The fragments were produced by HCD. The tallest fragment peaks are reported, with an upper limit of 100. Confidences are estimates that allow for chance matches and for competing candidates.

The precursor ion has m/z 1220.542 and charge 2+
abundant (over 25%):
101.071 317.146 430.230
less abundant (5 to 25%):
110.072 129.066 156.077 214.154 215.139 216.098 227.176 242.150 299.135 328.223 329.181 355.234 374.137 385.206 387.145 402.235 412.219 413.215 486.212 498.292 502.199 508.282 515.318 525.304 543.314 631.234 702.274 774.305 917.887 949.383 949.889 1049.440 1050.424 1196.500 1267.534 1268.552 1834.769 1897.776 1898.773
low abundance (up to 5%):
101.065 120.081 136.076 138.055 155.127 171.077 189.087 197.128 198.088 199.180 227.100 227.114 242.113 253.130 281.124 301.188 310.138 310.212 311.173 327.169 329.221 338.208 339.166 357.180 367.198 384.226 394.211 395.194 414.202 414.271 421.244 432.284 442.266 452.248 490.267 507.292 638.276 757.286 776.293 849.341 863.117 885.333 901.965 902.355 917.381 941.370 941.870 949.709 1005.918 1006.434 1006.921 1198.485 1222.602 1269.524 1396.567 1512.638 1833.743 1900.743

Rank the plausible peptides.
TSQLIPEM(ox)QEAFFQC(cam)QVC(cam)AH
Chance of being right: 0.99

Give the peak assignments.
156.08 = y1, 227.11 = y2, 387.15 = y3, 486.21 = y4, 774.31 = y6, 902.36 = y7, 1049.44 = y8, 1196.50 = y9, 1267.53 = y10, 1396.57 = y11, 1897.78 = y15, 949.38 = y15^2, 1005.92 = y16^2, 189.09 = b2, 317.15 = b3, 430.23 = b4, 543.31 = b5, 757.29 = y6-17, 885.33 = y7-17, 171.08 = b2-18, 299.14 = b3-18, 412.22 = b4-18, 525.30 = b5-18, 402.24 = a4, 515.32 = a5, 198.09 = internal-SQ-18, 199.18 = internal-LI-28, 214.15 = internal-QL-28, 216.10 = internal-SQ, 227.18 = internal-LI, 242.15 = internal-QL, 311.17 = internal-SQL-18, 329.18 = internal-SQL, 355.23 = internal-QLI, 374.14 = internal-PEM(ox), 442.27 = internal-SQLI, 502.20 = internal-PEM(ox)Q, 702.27 = internal-PEM(ox)QEA, 101.07 = Imm-Q, 110.07 = Imm-H, 120.08 = Imm-F, 949.89 = y15^2 13C, 1898.77 = y15 13C

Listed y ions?
y1, y2, y3, y4, y6, y7, y8, y9, y10, y11, y15 and y16.

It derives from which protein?
DNA replication licensing factor MCM4 (MCM4, P33991), residues 292 to 311.

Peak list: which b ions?
b2, b3, b4 and b5.

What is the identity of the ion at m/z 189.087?
The peak at m/z 189.087 is b2: the first 2 residues (TS), charge 1+.